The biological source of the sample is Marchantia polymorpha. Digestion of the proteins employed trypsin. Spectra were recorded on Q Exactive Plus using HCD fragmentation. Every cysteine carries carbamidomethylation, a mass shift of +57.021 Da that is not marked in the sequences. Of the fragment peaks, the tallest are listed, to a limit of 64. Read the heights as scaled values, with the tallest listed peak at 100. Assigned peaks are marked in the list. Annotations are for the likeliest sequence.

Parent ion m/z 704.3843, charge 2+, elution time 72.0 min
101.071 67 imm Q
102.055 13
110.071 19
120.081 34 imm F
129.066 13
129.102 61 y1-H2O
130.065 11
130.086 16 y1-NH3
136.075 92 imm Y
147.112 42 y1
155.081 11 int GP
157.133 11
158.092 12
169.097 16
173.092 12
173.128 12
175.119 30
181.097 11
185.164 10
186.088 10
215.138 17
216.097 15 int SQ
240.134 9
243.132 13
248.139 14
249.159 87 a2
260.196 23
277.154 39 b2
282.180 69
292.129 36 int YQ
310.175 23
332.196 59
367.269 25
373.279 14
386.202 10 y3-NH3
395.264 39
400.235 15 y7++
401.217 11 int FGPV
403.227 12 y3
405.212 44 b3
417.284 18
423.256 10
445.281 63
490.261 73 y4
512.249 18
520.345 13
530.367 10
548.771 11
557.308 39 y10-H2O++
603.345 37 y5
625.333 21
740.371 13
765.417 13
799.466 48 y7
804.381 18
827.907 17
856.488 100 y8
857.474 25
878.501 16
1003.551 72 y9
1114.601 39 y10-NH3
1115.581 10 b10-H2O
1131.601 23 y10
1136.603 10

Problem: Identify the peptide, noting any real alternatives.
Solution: IYQFGPVISQQK, 99%

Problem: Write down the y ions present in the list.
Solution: y1, y3, y4, y5, y7, y8, y9 and y10.

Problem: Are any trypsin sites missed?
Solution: No.

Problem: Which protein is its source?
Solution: RNA helicase (AXG93_4085s1010, A0A176WHG4), residues 315 to 326.

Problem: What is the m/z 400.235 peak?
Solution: Ion y7++ is the peak at m/z 400.235: the last 7 residues (PVISQQK), charge 2+.